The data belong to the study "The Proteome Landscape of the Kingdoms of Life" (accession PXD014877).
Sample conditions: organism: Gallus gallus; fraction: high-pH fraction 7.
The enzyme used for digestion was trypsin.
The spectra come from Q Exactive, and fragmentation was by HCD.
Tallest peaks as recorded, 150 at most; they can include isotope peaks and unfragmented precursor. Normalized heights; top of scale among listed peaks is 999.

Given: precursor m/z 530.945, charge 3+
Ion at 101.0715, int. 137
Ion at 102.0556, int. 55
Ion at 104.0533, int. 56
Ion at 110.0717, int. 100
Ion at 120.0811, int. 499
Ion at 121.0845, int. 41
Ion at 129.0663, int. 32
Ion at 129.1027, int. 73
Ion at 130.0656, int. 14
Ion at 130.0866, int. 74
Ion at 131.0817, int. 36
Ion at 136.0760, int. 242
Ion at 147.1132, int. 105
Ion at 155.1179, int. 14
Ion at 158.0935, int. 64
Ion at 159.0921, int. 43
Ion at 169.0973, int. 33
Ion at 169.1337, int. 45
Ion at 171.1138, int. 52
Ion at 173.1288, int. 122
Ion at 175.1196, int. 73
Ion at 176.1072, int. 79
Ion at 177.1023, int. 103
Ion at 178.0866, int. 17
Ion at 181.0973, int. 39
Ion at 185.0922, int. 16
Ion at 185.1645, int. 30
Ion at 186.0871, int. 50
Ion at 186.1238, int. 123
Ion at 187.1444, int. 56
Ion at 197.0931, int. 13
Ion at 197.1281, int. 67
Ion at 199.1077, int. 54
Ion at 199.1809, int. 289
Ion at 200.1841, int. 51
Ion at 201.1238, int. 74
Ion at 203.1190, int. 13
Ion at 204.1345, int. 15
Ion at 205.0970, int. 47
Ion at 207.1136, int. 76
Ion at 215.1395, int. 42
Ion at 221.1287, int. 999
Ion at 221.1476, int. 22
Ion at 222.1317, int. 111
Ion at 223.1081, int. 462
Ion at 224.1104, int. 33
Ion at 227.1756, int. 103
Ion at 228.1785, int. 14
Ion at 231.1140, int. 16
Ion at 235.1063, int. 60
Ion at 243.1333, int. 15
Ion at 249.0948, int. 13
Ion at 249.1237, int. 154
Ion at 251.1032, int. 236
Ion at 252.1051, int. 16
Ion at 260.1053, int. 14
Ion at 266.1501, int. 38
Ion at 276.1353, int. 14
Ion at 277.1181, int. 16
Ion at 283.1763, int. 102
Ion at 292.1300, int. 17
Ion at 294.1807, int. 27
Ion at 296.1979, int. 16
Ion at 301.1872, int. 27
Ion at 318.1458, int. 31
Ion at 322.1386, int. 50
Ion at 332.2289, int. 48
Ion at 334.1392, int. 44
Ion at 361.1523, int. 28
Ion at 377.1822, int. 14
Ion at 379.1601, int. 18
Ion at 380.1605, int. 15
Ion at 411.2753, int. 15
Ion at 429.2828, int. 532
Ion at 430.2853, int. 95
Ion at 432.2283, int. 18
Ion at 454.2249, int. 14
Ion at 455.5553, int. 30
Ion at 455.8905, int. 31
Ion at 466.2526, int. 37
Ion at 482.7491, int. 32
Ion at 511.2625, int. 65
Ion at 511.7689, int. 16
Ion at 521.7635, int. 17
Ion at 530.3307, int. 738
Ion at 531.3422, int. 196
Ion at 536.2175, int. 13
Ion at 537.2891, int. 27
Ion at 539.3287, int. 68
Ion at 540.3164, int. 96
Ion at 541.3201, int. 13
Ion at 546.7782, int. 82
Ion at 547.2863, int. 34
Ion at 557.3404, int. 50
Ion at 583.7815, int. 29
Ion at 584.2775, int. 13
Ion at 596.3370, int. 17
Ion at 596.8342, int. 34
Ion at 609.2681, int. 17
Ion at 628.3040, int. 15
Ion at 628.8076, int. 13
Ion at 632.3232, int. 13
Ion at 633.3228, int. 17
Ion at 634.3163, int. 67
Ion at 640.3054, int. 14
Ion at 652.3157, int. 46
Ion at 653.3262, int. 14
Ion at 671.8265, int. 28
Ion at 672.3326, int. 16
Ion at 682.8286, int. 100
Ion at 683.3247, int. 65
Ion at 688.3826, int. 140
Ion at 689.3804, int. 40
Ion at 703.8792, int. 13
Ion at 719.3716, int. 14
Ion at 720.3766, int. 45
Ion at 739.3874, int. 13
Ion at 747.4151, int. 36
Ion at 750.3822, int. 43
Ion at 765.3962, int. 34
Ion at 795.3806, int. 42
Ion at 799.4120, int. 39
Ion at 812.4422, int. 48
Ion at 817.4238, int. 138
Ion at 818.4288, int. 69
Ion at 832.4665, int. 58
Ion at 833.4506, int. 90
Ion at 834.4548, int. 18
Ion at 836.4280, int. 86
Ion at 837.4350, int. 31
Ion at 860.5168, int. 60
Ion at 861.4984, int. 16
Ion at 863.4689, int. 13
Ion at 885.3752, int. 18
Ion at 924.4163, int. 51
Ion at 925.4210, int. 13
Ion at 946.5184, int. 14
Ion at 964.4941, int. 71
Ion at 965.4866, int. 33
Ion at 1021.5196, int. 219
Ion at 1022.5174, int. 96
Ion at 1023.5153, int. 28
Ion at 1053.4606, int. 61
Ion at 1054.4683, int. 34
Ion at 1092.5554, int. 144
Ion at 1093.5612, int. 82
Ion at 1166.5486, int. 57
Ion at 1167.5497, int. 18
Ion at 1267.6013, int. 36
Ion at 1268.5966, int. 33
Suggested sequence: IIPTLEEYQH[Carbamidomethyl]YK
Certainty: leaning
Peak annotations:
| m/z | ion |
|---|---|
| 101.0715 | immonium Q |
| 102.0556 | immonium E |
| 110.0717 | immonium H |
| 129.1027 | y1-H2O |
| 130.0866 | y1-NH3 |
| 136.0760 | immonium Y |
| 147.1132 | y1 |
| 199.1809 | a2 |
| 200.1841 | a2 13C |
| 227.1756 | b2 |
| 228.1785 | b2 13C |
| 455.5553 | y10+++ |
| 455.8905 | y10+++ 13C |
| 583.7815 | y8++ |
| 632.3232 | y4 |
| 682.8286 | y10++ |
| 683.3247 | y10++ 13C |
| 795.3806 | y5 |
| 924.4163 | y6 |
| 925.4210 | y6 13C |
| 1053.4606 | y7 |
| 1054.4683 | y7 13C |
| 1166.5486 | y8 |
| 1167.5497 | y8 13C |
| 1267.6013 | y9 |
| 1268.5966 | y9 13C |